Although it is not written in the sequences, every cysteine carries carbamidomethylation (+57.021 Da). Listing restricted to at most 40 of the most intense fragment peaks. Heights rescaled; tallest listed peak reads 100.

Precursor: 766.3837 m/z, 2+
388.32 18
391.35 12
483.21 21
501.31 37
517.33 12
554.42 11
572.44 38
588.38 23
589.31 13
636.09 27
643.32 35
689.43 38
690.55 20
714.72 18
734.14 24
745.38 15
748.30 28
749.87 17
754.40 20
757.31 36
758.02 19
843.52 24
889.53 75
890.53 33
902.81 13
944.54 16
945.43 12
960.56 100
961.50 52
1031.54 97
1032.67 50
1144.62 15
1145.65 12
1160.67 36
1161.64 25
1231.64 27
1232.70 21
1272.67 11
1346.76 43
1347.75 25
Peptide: GKDAEAAEATAEGALK (prob. 99%)
Molecular formula: C63H106N18O26
Calculated mass: 1530.7526 Da
Matched intensity: 84%
Bonds covered: 11 of 15
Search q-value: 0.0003
Protein: Nuclear receptor corepressor 2 (NCOR2, Q9Y618)
Protein positions: 877-892
Observed mass: 1530.753 Da
Ions assigned: 388.32 (y(4)); 517.33 (y(5)); 588.38 (y(6)); 689.43 (y(7)); 889.53 (y(9)); 960.56 (y(10)); 1031.54 (y(11)); 1160.67 (y(12)); 1231.64 (y(13)); 1346.76 (y(14)); 501.31 (b(5)); 572.44 (b(6)); 643.32 (b(7)); 843.52 (b(9)); 944.54 (b(10)); 1144.62 (b(12)); 1272.67 (b(14)); 483.21 (b(5)-H2O); 554.42 (b(6)-H2O); 754.40 (b(8)-H2O); 757.31 (precursor-H2O++); 690.55 (y(7) M+1); 890.53 (y(9) M+1); 945.43 (b(10) M+1); 961.50 (y(10) M+1); 1032.67 (y(11) M+1); 1145.65 (b(12) M+1); 1161.64 (y(12) M+1); 1232.70 (y(13) M+1); 1347.75 (y(14) M+1)

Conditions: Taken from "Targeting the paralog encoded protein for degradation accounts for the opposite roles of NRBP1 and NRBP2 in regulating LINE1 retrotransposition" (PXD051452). Organism(s): Homo sapiens. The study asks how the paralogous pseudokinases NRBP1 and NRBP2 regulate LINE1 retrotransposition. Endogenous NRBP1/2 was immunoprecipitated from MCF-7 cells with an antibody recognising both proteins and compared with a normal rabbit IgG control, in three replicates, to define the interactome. Sample conditions: strain: MCF-7; material: cells; extract: immunoprecipitate, in-gel trypsin digest. Protease for the digest: trypsin. Fragment masses are of low resolution, good to about 0.5 m/z.